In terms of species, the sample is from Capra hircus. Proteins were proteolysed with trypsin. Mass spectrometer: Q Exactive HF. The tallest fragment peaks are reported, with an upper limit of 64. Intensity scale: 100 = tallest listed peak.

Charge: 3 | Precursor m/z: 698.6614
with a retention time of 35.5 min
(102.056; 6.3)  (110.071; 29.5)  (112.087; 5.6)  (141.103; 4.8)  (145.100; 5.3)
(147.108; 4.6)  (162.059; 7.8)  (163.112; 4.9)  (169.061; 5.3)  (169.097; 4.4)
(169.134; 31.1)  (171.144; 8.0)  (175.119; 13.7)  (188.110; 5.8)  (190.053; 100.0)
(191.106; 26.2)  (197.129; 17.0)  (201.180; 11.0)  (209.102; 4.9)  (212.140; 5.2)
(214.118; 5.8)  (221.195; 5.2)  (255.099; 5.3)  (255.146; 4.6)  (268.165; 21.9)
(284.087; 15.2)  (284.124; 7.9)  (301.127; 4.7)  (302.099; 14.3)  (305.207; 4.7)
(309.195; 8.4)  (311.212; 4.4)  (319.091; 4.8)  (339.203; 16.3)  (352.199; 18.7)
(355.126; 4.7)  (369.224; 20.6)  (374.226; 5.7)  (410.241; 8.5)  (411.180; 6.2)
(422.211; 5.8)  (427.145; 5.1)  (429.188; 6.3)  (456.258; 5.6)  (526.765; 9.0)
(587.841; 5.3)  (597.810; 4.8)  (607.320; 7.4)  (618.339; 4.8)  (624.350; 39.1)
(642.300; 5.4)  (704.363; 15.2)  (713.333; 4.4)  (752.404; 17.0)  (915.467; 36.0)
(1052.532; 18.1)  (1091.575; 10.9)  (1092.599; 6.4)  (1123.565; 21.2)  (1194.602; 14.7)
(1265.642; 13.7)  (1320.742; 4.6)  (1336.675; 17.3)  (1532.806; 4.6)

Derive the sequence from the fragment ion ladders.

Precursor m/z 698.6614, charge 3+, neutral mass 2092.962 Da.

y ladder from the C-terminus, baseline water + proton = 19.018:
y1 175.119: +156.101 = R
y3 369.224: +194.105 = a mass that would fit P + P
y4 456.258: +87.034 = S
y6 624.350: +168.092 = possibly A + P (order not shown)
y7 752.404: +128.054 = Q
y8 915.467: +163.063 = Y
y9 1052.532: +137.065 = H
y10 1123.565: +71.033 = A
y11 1194.602: +71.037 = A
y12 1265.642: +71.040 = A
y13 1336.675: +71.033 = A
y15 1532.806: +196.131 = possibly P + V (order not shown)
From: last y ion; to: whole peptide (MH+); difference: 561.16 = a stretch of undetermined residues

From the N-terminus, the b series, with one proton (1.007) as its origin:
b1 190.053: +189.046 = M(+15.99) with the terminal +42.01
b2 319.091: +129.038 = E

Across the two ladders, b 319.091 to the complement of y 1532.806: 243.08 = possibly D + Q, or E + N (order not shown)

From these steps alone: [Acetyl]-M[Oxidation]E<gap 243.08><gap 196.131>AAAAHYQ<gap 168.092>S<gap 194.105>R.

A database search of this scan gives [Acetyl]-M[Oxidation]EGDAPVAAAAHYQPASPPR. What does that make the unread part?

Gap 243.08 -> GDA (243.086)
Gap 196.131 -> PV (196.121)
Gap 168.092 -> PA (168.090)
Gap 194.105 -> PP (194.106)
Peptide mass: 2092.964 Da (calculated).

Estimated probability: 99%
Fragment matches: y1 (175.119), y3 (369.224), y4 (456.258), y6 (624.350), y7 (752.404), y8 (915.467), y9 (1052.532), y9++ (526.765), y10 (1123.565), y11 (1194.602), y11++ (597.810), y12 (1265.642), y13 (1336.675), y15 (1532.806), b1 (190.053), b2 (319.091), y2-NH3 (255.146), y3-NH3 (352.199), y6-NH3 (607.320), b2-CH4SO (255.099), b4-CH4SO (427.145), a1 (162.059), internal AP-CO (141.103), internal AP (169.097), internal PV-CO (169.134), internal PV (197.129), internal AH (209.102), internal AAA (214.118), internal APV (268.165), internal EGD-H2O (284.087), internal DAP (284.124), internal HY (301.127), internal EGD (302.099), internal APVA (339.203), internal PVAAA (410.241), internal HYQ (429.188), Imm-E (102.056), Imm-H (110.071), Imm-R-NH3 (112.087)